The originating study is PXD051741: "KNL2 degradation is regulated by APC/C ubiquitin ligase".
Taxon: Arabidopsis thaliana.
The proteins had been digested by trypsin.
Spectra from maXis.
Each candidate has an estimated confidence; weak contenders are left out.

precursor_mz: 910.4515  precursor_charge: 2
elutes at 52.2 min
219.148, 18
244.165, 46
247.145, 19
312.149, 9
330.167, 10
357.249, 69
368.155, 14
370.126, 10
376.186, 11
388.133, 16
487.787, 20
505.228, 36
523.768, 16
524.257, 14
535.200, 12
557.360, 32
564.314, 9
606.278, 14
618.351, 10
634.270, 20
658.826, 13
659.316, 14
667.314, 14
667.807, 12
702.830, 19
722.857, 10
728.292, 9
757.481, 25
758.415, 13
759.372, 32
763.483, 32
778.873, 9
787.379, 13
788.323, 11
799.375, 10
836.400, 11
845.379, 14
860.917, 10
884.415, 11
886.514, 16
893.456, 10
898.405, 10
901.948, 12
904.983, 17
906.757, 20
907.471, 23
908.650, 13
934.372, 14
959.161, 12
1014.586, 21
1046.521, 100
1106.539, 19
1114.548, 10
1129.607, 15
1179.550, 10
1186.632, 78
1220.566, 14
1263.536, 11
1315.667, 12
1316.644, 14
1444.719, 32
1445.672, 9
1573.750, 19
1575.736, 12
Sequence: VFEEEGDQESLSILPK
Match probability: 99%
Molecular formula: C80H126N18O30 | Precursor error: -0.2 ppm | Matched intensity: 50% | Cleavages seen: 12 of 15 | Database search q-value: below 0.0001 | Measured neutral mass: 1818.888 Da
Ions assigned: 244.165 = y2 | 357.249 = y3 | 557.360 = y5 | 757.481 = y7 | 886.514 = y8 | 1014.586 = y9 | 1129.607 = y10 | 1186.632 = y11 | 1315.667 = y12 | 1444.719 = y13 | 722.857 = y13++ | 1573.750 = y14 | 787.379 = y14++ | 860.917 = y15++ | 247.145 = b2 | 376.186 = b3 | 505.228 = b4 | 634.270 = b5 | 934.372 = b8 | 1263.536 = b11 | 778.873 = y14-NH3++ | 219.148 = a2 | 606.278 = a5 | 901.948 = p-NH3++ | 330.167 = internal-ESL | 370.126 = internal-EEE-H2O | 388.133 = internal-EEE | 535.200 = internal-FEEE